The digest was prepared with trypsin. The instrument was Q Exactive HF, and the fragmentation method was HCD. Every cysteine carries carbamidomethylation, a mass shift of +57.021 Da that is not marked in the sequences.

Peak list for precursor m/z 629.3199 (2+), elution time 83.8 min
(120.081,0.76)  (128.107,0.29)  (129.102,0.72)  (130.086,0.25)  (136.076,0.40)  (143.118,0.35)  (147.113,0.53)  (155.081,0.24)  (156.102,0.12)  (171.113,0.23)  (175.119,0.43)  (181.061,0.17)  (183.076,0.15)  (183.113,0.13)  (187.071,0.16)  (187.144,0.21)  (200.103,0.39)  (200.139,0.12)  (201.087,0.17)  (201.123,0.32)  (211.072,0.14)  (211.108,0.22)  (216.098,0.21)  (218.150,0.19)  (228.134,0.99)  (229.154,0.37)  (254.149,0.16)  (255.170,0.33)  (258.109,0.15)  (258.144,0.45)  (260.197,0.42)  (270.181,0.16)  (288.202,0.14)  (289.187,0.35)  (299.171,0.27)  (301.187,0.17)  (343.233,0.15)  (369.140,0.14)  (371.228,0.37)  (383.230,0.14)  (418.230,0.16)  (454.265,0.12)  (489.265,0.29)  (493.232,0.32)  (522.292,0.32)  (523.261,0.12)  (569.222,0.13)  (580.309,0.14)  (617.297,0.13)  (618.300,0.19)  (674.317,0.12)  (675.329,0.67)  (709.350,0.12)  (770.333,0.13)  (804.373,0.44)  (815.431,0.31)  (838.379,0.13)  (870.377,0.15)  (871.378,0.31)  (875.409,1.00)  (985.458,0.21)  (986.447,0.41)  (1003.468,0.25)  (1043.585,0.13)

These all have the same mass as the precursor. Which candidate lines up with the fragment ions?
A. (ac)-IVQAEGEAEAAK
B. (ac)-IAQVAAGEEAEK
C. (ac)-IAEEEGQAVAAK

A
Matched b and y ions per candidate: 13 for A, 4 for B and 5 for C.

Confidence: strong, 90%
Peak labels: a1 (128.11), y1-H2O (129.10), y1-NH3 (130.09), y1 (147.11), b1 (156.10), y2-H2O (200.14), y2-NH3 (201.12), y2 (218.15), b2 (255.17), int(AEG) (258.11), y3 (289.19), int(VQA) (299.17), b3 (383.23), y4 (418.23), b4 (454.27), y5 (489.27), y10-H2O²⁺ (493.23), y7 (675.33), y8 (804.37), y9 (875.41), y10-H2O (985.46), y10-NH3 (986.45), y10 (1003.47)